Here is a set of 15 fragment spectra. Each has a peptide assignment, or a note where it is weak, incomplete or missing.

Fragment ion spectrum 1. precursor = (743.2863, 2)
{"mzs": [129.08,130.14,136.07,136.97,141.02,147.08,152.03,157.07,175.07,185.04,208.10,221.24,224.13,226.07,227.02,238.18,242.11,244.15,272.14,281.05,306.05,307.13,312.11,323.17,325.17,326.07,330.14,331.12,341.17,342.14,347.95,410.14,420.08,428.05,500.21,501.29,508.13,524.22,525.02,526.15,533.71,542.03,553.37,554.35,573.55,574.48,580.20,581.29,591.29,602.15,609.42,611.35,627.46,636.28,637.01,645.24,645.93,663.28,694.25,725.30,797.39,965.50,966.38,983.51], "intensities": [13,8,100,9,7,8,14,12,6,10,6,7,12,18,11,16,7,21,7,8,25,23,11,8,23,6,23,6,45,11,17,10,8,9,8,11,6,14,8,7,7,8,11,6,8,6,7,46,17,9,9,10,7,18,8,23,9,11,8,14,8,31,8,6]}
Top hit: SPGT[Phospho]PAGEGSGS[Phospho]PPK
ID confidence: 0.75
Close rivals: SPGT[Phospho]PAGEGS[Phospho]GSPPK - 0.20
Ion assignments (top candidate): y1-H2O 129.08 | y1 147.08 | a2 157.07 | b2 185.04 | b3-H2O 224.13 | y2-H2O 226.07 | b3 242.11 | y2 244.15 | y3-H2O 323.17 | b4-H3PO4 325.17 | y3 341.17 | y4-H3PO4 410.14 | y4 508.13 | b6 591.29 | y7-H3PO4 611.35 | parent-H3PO4^2 694.25 | y9-H3PO4 797.39 | y11-H3PO4 965.50

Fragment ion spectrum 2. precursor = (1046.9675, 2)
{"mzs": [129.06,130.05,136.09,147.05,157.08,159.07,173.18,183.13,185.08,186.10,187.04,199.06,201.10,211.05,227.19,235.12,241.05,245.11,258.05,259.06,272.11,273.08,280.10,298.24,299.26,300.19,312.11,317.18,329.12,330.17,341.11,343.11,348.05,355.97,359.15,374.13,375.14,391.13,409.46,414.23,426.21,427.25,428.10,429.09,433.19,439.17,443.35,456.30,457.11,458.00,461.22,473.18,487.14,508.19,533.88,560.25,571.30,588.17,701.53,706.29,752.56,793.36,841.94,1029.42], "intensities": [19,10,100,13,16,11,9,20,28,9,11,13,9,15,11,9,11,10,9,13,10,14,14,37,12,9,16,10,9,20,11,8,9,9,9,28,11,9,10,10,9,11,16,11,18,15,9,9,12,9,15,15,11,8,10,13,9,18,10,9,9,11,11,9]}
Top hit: unidentified

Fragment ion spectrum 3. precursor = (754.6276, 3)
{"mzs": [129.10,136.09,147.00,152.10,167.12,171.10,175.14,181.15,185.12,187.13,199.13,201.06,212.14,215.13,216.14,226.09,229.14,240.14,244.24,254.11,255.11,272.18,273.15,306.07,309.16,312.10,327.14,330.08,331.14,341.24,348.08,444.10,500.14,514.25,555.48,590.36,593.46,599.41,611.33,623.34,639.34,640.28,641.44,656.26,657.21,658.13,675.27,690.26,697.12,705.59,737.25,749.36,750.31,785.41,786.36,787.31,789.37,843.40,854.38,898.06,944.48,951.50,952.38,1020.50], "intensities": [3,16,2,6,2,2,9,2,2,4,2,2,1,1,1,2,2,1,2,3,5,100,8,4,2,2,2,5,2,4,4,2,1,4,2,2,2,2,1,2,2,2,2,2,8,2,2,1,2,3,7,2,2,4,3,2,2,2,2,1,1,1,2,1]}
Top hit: MPTQSDEEKS[Phospho]PS[Phospho]PTAEDPR
ID confidence: 0.90
Modifications: phosphorylation on S10 and phosphorylation on S12
Error: +0.6 ppm
Stretches of unproven order: M1-T3, Q4-E7, E8-S12, P13-D17
Ion assignments: y1 175.14 | a2 201.06 | y2-H2O 254.11 | y2-NH3 255.11 | y2 272.18 | b3 330.08 | y12^2 737.25 | y7 785.41 | y7 13C 786.36

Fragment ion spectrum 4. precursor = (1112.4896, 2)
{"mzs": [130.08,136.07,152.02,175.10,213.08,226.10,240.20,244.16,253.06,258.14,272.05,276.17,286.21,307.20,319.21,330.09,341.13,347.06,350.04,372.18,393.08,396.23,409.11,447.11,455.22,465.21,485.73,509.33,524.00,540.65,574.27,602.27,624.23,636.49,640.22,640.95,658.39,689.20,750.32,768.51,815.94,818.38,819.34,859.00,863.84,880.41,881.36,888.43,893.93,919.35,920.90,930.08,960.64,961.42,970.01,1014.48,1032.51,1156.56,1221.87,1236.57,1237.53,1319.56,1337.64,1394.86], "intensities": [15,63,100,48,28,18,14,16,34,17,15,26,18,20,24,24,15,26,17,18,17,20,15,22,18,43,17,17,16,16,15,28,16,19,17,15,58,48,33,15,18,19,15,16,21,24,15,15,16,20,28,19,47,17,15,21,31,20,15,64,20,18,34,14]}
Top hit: VADPDHDHTGFLTEY[Phospho]VATR
ID confidence: 0.99
Modifications: phosphorylation on Y15
Error: +0.6 ppm
Stretches of unproven order: V1-D3, P4-D5, H6-D7, G10-F11, Y15-V16
Ion assignments: y1 175.10 | a3 or y2-H2O 258.14 | y2 276.17 | b3 286.21 | y3 347.06 | y5 689.20 | b7 750.32 | b14^2 768.51 | y6 818.38 | y14^2 863.84 | y7 919.35 | y16^2 970.01 | y8-H2O 1014.48 | y8 1032.51 | y10 1236.57 | y10 13C 1237.53 | y11-H2O 1319.56 | y11 1337.64

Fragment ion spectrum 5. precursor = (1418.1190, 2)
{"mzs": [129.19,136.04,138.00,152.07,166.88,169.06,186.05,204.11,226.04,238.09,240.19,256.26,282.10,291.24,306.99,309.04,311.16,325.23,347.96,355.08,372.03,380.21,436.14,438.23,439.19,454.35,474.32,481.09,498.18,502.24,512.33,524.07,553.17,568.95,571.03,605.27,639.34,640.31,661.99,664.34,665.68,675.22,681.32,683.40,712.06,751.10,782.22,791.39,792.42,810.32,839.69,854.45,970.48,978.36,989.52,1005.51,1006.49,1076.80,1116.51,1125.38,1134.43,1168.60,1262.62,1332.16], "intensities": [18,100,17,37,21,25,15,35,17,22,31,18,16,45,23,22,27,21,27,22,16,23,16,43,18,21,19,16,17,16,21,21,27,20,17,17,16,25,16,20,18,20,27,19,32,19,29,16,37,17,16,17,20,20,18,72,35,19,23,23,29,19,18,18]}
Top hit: no peptide assigned

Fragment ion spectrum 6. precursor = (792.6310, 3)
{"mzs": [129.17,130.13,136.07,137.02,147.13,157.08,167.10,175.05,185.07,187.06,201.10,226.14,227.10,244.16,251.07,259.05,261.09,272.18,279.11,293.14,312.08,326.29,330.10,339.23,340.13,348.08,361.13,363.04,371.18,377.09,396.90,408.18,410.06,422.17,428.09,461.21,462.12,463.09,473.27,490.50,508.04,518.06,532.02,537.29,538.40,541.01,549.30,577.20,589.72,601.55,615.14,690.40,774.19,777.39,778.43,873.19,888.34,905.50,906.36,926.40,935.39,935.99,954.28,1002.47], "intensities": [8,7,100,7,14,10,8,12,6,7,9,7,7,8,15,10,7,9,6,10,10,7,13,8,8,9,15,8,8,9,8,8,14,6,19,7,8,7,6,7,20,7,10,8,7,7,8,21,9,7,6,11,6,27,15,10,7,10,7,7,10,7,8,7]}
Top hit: no confident match

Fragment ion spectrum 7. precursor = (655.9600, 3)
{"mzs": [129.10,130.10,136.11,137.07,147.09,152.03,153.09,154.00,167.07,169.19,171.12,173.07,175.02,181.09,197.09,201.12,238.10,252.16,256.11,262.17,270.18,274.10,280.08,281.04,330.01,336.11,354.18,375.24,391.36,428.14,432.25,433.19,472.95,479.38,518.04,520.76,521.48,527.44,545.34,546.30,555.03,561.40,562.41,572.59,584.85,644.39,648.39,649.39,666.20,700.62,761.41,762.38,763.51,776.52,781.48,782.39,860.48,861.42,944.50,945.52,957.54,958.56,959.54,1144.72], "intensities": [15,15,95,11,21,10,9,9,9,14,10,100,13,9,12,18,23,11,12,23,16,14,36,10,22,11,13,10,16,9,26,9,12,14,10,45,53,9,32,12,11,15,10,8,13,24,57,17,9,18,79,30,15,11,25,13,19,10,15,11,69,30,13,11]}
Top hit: SLS[Phospho]TS[Phospho]GESLYHVLGLDK
ID confidence: 0.50
Close rivals: SLS[Phospho]T[Phospho]SGESLYHVLGLDK - 0.15; SLST[Phospho]S[Phospho]GESLYHVLGLDK - 0.15; S[Phospho]LSTS[Phospho]GESLYHVLGLDK - 0.10
Ion assignments (top candidate): y1-H2O 129.10 | imm Y 136.11 | y1 147.09 | a2 173.07 | b2 201.12 | y2 262.17 | b3-H3PO4 270.18 | y3 375.24 | y7^2 391.36 | y4 432.25 | y4 13C 433.19 | y8^2 472.95 | y5 545.34 | y5 13C 546.30 | y6 644.39 | y12^2 666.20 | y7 781.48 | y7 13C 782.39 | y8 944.50 | y8 13C 945.52 | y10 1144.72

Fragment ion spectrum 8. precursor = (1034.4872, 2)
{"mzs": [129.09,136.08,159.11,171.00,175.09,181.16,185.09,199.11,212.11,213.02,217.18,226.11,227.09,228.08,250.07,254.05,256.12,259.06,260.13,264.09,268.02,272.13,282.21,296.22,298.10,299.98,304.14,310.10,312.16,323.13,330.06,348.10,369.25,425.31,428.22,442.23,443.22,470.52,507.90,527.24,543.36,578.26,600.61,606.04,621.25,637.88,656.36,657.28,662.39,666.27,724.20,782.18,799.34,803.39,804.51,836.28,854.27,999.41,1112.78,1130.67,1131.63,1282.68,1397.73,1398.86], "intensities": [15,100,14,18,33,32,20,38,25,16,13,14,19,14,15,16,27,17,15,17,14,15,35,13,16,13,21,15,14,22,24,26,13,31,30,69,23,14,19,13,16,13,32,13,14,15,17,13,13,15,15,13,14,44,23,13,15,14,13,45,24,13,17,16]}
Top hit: DSAPTTPTS[Phospho]PTEFLTPGLR
ID confidence: 0.65
Close rivals: DSAPTT[Phospho]PTSPTEFLTPGLR - 0.15; DS[Phospho]APTTPTSPTEFLTPGLR - 0.10; DSAPTTPT[Phospho]SPTEFLTPGLR - 0.05
Ion assignments (top candidate): y1 175.09 | b2-H2O 185.09 | b3-H2O 256.12 | y4 442.23 | y4 13C 443.22 | y5 543.36 | y11-H3PO4^2 600.61 | y6 656.36 | y7 803.39 | y7 13C 804.51 | y10 1130.67 | y10 13C 1131.63 | y13-H3PO4 1397.73 | y13-H3PO4 13C 1398.86

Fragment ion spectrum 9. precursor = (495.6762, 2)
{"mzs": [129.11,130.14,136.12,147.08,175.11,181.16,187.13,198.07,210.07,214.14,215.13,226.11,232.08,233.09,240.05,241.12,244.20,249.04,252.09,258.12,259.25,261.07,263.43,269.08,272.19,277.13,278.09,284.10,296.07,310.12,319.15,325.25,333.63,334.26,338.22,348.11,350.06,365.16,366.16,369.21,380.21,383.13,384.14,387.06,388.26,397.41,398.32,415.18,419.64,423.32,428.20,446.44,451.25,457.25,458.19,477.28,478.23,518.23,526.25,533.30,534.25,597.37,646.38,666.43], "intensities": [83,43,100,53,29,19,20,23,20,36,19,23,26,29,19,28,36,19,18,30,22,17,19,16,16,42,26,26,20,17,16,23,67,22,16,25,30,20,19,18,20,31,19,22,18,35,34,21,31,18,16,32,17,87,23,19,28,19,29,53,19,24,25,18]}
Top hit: GAS[Phospho]AS[Phospho]PQGR
ID confidence: 0.99
Modifications: phosphorylation on S3 and phosphorylation on S5
Error: +1.0 ppm
Stretches of unproven order: G1-A2, A4-S5, P6-Q7
Ion assignments: b2 129.11 | y1 175.11 | b3-H3PO4 198.07 | y2-H2O 214.14 | y2 232.08 | b4-H3PO4 269.08 | b3 296.07 | parent-H3PO4^2 446.44 | y4 457.25 | y4 13C 458.19 | y5-H3PO4 526.25 | b6-H3PO4 533.30 | b6-H3PO4 13C 534.25 | y6-H3PO4 597.37

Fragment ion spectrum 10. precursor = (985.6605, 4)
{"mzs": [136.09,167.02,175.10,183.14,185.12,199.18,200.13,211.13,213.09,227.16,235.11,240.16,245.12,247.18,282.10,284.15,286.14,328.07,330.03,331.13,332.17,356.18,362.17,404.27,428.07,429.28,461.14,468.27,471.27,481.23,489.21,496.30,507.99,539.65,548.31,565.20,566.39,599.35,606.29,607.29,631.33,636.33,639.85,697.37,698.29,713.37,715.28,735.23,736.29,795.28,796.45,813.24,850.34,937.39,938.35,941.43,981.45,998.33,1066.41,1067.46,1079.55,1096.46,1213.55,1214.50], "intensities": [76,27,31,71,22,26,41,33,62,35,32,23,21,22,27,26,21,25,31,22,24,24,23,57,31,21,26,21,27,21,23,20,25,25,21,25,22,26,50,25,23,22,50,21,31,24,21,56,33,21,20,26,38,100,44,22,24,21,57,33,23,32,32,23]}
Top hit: unidentified

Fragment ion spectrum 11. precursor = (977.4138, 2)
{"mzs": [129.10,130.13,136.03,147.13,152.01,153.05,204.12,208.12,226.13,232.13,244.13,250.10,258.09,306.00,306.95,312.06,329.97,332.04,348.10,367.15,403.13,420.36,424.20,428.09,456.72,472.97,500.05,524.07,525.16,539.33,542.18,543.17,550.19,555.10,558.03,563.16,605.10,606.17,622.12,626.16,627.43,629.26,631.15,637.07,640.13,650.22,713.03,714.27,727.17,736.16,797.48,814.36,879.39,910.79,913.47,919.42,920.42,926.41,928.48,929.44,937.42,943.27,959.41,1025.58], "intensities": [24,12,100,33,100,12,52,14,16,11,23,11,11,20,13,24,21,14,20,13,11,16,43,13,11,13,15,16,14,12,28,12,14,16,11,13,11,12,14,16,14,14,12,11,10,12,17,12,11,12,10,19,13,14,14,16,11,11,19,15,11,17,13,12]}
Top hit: RS[Phospho]SNDSLNSVTSSDGYGK
ID confidence: 0.65
Close rivals: RSS[Phospho]NDSLNSVTSSDGYGK - 0.30
Ion assignments (top candidate): a1 or y1-H2O 129.10 | imm Y 136.03 | y1 147.13 | y2 204.12 | b2-H3PO4 226.13 | b2-H2O 306.00 | y3 367.15 | y4 424.20 | b4 525.16 | y5 539.33 | b5-H3PO4 542.18 | b5-H3PO4 13C 543.17 | b5-H2O 622.12 | y6 626.16 | b6-H3PO4 629.26 | b5 640.13 | b6 727.17 | y8 814.36 | y9 913.47 | a8 926.41 | parent-H3PO4^2 928.48 | b8-NH3 937.42

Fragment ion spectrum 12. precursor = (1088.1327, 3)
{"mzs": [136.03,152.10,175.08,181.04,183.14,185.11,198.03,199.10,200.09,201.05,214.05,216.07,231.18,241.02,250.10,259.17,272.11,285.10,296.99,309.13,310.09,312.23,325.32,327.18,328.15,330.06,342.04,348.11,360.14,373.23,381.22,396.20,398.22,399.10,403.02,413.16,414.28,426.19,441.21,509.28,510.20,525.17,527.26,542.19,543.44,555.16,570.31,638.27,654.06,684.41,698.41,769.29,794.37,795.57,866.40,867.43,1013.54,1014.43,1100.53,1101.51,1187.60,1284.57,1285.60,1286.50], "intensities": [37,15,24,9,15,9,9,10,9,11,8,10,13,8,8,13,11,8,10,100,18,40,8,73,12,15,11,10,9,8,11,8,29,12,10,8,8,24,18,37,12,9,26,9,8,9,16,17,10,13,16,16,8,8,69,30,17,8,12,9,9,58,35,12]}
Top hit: [Gln->pyro-Glu]-QSQVTEEEAAAAQTEGPST[Phospho]PSSFPAQEEHR
ID confidence: 0.90
Close rivals: [Gln->pyro-Glu]-QSQVTEEEAAAAQTEGPS[Phospho]TPSSFPAQEEHR - 0.05
Modifications: cyclisation to pyroglutamate on the N-terminus and phosphorylation on T19
Error: +0.8 ppm
Stretches of unproven order: Q1-S2, E6-T19
Ion assignments (top candidate): y1 175.08 | b2-H2O 181.04 | b2 199.10 | b3-H2O 309.13 | y2 312.23 | b3 327.18 | a4 398.22 | b4 426.19 | y3 441.21 | b5-H2O 509.28 | b5 527.26 | y4 570.31 | b6-H2O 638.27 | y12-H3PO4^2 684.41 | y5 698.41 | y6 769.29 | y7 866.40 | y7 13C 867.43 | y8 1013.54 | y8 13C 1014.43 | y9 1100.53 | y9 13C 1101.51 | y10 1187.60 | y11 1284.57 | y11 13C 1285.60

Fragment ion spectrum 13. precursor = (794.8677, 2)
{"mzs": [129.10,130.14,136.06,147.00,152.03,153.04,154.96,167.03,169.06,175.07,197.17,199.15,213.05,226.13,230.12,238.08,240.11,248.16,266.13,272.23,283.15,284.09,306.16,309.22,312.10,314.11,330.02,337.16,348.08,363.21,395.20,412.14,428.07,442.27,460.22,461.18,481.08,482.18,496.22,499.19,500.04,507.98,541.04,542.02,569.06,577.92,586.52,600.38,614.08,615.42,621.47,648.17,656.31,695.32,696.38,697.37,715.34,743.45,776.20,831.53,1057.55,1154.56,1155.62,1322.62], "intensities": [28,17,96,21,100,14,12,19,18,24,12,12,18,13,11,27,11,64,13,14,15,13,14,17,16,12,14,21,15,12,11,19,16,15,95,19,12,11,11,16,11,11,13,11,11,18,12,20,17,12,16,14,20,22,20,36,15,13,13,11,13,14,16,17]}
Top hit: VPS[Phospho]APGQESPVPDTK
ID confidence: 0.95
Modifications: phosphorylation on S3
Error: +1.7 ppm
Stretches of unproven order: V1-P2, S3-A4, G6-E8, P10-V11
Ion assignments: y1-H2O 129.10 | y1 147.00 | a2 169.06 | b2 197.17 | y2-H2O 230.12 | y2 248.16 | b3-H3PO4 266.13 | b4-H3PO4 337.16 | y3 363.21 | y4-H2O 442.27 | y4 460.22 | y4 13C 461.18 | y11^2 577.92 | y6 656.31 | y7 743.45 | y10 1057.55 | y11 1154.56

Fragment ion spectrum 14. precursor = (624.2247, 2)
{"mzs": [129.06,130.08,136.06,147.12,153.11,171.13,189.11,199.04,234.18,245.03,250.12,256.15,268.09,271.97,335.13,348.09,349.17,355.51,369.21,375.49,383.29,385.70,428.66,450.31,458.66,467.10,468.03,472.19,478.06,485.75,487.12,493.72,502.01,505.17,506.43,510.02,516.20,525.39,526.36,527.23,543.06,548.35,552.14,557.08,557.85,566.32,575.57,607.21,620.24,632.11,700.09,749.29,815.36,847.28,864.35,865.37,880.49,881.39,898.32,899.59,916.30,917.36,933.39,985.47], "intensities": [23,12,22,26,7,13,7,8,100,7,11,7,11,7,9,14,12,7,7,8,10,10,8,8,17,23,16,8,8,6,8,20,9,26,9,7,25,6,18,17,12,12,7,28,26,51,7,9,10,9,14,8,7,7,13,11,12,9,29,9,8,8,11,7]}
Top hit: ESS[Phospho]DEDRDSK
ID confidence: 0.95
Close rivals: ES[Phospho]SDEDRDSK - 0.05
Modifications: phosphorylation on S3
Error: -0.2 ppm
Stretches of unproven order: E1-S2
Ion assignments (top candidate): y1-H2O 129.06 | y1 147.12 | a2 189.11 | b2-H2O 199.04 | y2 234.18 | y3 349.17 | b7^2 450.31 | b8-H3PO4^2 458.66 | y4 505.17 | y8^2 516.20 | y5 620.24 | y6 749.29 | y7-NH3 847.28 | y7 864.35 | b8-H3PO4 916.30 | y8-H3PO4 933.39

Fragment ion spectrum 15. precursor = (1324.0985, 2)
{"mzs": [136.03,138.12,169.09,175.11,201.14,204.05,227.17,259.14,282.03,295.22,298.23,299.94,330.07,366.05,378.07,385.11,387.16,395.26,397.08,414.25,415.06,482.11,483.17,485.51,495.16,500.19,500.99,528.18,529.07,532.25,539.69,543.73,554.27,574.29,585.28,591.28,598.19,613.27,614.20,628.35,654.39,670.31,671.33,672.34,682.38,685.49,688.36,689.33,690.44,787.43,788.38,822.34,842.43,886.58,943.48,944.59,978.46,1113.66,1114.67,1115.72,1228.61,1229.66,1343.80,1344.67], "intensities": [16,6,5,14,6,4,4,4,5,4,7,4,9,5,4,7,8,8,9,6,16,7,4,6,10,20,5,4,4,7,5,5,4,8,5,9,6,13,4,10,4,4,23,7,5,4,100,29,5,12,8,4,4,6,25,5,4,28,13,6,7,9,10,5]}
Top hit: ISDS[Phospho]DISDYEVDDGIGVVPPVGYR
ID confidence: 0.70
Close rivals: IS[Phospho]DSDISDYEVDDGIGVVPPVGYR - 0.20; ISDSDIS[Phospho]DYEVDDGIGVVPPVGYR - 0.05
Ion assignments (top candidate): imm Y 136.03 | y1 175.11 | b2 201.14 | b3-H2O 298.23 | y3-NH3 378.07 | b4-H3PO4 385.11 | y3 395.26 | b4 483.17 | b5-H3PO4 500.19 | y5-NH3 574.29 | y5 591.28 | b5 598.19 | b6-H3PO4 613.27 | b6-H3PO4 13C 614.20 | y6-H2O 670.31 | y6-NH3 671.33 | y6 688.36 | y6 13C 689.33 | y7 787.43 | y8 886.58 | y9 943.48 | y9 13C 944.59 | b9-H3PO4 978.46 | y11 1113.66 | y11 13C 1114.67 | y12 1228.61 | y13 1343.80 | y13 13C 1344.67

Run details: The sample comes from Mus musculus. Analysis was carried out on Orbitrap Fusion Lumos. Fragment masses are of low resolution, good to about 0.5 m/z.